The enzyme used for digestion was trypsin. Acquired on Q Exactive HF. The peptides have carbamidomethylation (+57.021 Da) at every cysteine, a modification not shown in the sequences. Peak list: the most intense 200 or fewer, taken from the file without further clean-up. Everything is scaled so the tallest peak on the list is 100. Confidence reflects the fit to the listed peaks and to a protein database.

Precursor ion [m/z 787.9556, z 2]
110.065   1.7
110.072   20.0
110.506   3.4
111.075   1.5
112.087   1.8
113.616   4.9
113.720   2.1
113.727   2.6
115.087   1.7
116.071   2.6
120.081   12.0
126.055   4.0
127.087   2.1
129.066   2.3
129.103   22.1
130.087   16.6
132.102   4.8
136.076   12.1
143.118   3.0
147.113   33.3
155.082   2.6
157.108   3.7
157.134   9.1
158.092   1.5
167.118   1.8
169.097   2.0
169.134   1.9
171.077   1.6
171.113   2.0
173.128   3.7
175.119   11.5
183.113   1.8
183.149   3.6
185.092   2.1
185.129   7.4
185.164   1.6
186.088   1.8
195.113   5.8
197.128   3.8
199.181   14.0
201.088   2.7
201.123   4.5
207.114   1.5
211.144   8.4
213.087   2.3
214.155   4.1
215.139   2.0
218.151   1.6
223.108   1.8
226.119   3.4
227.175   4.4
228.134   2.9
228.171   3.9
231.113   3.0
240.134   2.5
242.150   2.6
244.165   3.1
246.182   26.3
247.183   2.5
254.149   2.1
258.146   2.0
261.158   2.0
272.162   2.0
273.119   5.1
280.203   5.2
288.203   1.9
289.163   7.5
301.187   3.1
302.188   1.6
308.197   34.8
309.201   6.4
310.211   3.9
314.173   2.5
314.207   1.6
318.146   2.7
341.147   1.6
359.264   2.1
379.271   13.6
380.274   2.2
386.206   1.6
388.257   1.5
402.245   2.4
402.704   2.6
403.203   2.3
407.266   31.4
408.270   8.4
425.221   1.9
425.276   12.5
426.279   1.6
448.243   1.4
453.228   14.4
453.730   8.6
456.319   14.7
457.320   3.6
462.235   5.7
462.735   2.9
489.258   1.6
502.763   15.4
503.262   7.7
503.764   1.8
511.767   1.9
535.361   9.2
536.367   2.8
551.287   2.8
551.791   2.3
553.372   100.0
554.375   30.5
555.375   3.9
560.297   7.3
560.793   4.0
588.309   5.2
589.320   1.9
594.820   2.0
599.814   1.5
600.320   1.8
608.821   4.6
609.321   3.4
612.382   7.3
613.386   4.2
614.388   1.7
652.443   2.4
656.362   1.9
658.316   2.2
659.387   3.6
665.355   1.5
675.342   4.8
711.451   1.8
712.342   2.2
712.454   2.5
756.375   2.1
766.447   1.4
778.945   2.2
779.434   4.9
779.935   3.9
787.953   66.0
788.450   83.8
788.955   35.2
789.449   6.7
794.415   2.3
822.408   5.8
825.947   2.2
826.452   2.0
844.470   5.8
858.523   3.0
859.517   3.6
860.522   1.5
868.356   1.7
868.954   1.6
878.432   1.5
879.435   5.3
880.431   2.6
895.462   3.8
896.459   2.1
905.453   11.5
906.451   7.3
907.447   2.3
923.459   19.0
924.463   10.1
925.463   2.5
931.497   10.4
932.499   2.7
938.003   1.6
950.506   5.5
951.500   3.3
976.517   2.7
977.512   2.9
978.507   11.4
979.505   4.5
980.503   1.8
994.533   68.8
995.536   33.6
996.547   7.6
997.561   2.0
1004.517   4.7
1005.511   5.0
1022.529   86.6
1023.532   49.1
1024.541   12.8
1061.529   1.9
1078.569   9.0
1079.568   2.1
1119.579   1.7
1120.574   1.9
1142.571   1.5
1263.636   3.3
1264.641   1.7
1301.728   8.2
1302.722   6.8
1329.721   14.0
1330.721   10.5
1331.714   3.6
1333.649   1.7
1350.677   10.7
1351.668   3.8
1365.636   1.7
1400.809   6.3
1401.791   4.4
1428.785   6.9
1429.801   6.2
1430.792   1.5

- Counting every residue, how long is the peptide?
  15 residues long.

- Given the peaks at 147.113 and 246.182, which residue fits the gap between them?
  Spacing 99.069 -> valine (V), residue mass 99.068.

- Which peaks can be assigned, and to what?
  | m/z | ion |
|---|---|
| 147.113 | y1 +K |
| 246.182 | y2 +V |
| 359.264 | y3 +L |
| 456.319 | y4 +P |
| 553.372 | y5 +P |
| 652.443 | y6 +V |
| 588.309 | b6 |
| 675.342 | b7 +S |
| 822.408 | b8 +F |
| 923.459 | b9 +T |
| 462.235 | b9²⁺ |
| 1022.529 | b10 +V |
| 511.767 | b10²⁺ |
| 1119.579 | b11 +P |
| 560.297 | b11²⁺ |
| 608.821 | b12²⁺ +P |
| 1329.721 | b13 +L |
| 1428.785 | b14 +V |
| 129.103 | y1-H2O |
| 130.087 | y1-NH3 |
| 228.171 | y2-H2O |
| 658.316 | b7-NH3 |
| 402.704 | b8-H2O²⁺ |
| 905.453 | b9-H2O |
| 453.228 | b9-H2O²⁺ |
| 1004.517 | b10-H2O |
| 1005.511 | b10-NH3 |
| 502.763 | b10-H2O²⁺ |
| 551.287 | b11-H2O²⁺ |
| 599.814 | b12-H2O²⁺ |
| 656.362 | b13-H2O²⁺ |
| 794.415 | a8 |
| 895.462 | a9 |
| 994.533 | a10 |
| 1301.728 | a13 |
| 778.945 | p-H2O²⁺ |
| 779.434 | p-NH3²⁺ |
| 787.953 | p²⁺ |
| 167.118 | int PP-CO |
| 169.134 | int VP-CO |
| 173.128 | int TV-CO |
| 183.113 | int TV-H2O |
| 183.149 | int PL-CO |
| 195.113 | int PP |
| 197.128 | int VP |
| 201.123 | int TV |
| 211.144 | int PL |
| 240.134 | int GTV-H2O |
| 258.146 | int GTV |
| 308.197 | int PPL |
| 310.211 | int PLV |
| 407.266 | int VPPL |
| 112.087 | R-NH3 immonium |
| 120.081 | F immonium |
| 247.183 | y2 M+1 |
| 309.201 | int PPL M+1 |
| 403.203 | b8-H2O²⁺ M+1 |
| 408.270 | int VPPL M+1 |
| 453.730 | b9-H2O²⁺ M+1 |
| 457.320 | y4 M+1 |
| 462.735 | b9²⁺ M+1 |
| 503.262 | b10-H2O²⁺ M+1 |
| 503.764 | b10-H2O²⁺ M+2 |
| 551.791 | b11-H2O²⁺ M+1 |
| 554.375 | y5 M+1 |
| 555.375 | y5 M+2 |
| 600.320 | b12-H2O²⁺ M+1 |
| 609.321 | b12²⁺ M+1 |
| 779.935 | p-NH3²⁺ M+1 |
| 788.450 | p²⁺ M+1 |
| 788.955 | p²⁺ M+2 |
| 896.459 | a9 M+1 |
| 906.451 | b9-H2O M+1 |
| 907.447 | b9-H2O M+2 |
| 924.463 | b9 M+1 |
| 925.463 | b9 M+2 |
| 995.536 | a10 M+1 |
| 996.547 | a10 M+2 |
| 1023.532 | b10 M+1 |
| 1024.541 | b10 M+2 |
| 1120.574 | b11 M+1 |
| 1302.722 | a13 M+1 |
| 1330.721 | b13 M+1 |
| 1331.714 | b13 M+2 |

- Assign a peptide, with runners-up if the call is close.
  1. RSSGTVSFTVPPLVK | 99%
Probable co-eluting peptide: LISGQFSGQGSLIGGR, 2+, precursor 788.93. Ions: y1 175.119, b2 227.175, y3 289.163, b3 314.207, y4 402.245, y7 659.387, y9 844.470, y10 931.497, y11 1078.569, y14 1350.677